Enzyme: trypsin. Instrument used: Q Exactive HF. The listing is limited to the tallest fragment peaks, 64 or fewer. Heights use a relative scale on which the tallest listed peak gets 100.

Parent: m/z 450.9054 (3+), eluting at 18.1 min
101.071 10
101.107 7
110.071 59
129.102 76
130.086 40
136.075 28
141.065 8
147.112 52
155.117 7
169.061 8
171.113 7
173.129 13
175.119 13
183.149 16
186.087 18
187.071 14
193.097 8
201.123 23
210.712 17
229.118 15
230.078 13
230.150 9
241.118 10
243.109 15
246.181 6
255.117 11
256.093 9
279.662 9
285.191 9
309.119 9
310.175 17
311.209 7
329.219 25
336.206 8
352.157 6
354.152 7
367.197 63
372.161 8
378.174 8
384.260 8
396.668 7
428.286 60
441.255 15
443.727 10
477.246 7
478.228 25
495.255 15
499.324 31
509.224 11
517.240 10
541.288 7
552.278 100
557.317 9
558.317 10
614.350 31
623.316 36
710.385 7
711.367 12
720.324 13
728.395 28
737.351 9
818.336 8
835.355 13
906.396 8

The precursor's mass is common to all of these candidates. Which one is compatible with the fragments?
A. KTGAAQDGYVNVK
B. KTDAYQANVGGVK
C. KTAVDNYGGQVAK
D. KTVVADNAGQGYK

Best fit: D
b and y ions matched: 3 for A, 3 for B, 2 for C and 13 for D.

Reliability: 0.99
What each peak is:
imm. Q: 101.071
a1: 101.107
y1-H2O: 129.102
y1-NH3: 130.086
imm. Y: 136.075
y1: 147.112
internal-VA: 171.113
internal-TV-CO: 173.129
internal-NA: 186.087
internal-AD: 187.071
internal-TV: 201.123
internal-DN: 230.078
b2: 230.150
internal-NAG: 243.109
y2: 310.175
b3-H2O: 311.209
b3: 329.219
y3: 367.197
b4: 428.286
y4-H2O: 477.246
y4-NH3: 478.228
y4: 495.255
b5: 499.324
y5: 552.278
b6: 614.350
y6: 623.316
b7-H2O: 710.385
b7-NH3: 711.367
y7-NH3: 720.324
b7: 728.395
y7: 737.351
y8-NH3: 835.355
y9-NH3: 906.396